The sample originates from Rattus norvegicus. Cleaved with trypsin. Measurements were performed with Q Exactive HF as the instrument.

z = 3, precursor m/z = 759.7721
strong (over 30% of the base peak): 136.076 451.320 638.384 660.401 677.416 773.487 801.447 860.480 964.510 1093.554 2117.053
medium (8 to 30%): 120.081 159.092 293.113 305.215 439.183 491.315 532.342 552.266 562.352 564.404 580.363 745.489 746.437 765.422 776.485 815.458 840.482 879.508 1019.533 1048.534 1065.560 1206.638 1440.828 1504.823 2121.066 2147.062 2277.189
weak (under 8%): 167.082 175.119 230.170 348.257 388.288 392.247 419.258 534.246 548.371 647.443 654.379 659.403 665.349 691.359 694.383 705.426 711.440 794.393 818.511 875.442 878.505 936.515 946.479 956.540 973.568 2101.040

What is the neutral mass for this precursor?
That works out to 2276.294 Da: (m/z − 1.00728) × 3.

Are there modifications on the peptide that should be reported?
Yes. Modification(s): a TMTpro tag on the N-terminus, oxidation on M12 and a TMTpro tag on K14.

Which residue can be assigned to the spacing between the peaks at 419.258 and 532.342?
Here the gap is 113.084, a match for leucine or isoleucine (L/I) with its residue mass of 113.084.

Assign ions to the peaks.
451.320 -> y1+ +K(tmtpro); 564.404 -> y2+ +L; 711.440 -> y3+ +M(ox); 840.482 -> y4+ +E; 1504.823 -> y10+; 419.258 -> b1+ +(tmtpro)-N; 532.342 -> b2+ +L; 660.401 -> b3+ +Q; 773.487 -> b4+ +I; 647.443 -> y3-CH4SO+; 776.485 -> y4-CH4SO+; 1440.828 -> y10-CH4SO+; 745.489 -> a4+; 305.215 -> whole tag

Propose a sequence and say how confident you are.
{"(tmtpro)-NLQIPPEDLIEM(ox)LK(tmtpro)": "99%"}
Probably co-isolated: (tmtpro)-EQEVSAAWQALLDAC(cam)AGR/3 at m/z 760.39, with 175.119 -> y1+; 534.246 -> y5+; 691.359 -> b3+; 875.442 -> y8+; 946.479 -> y9+; 1019.533 -> b7+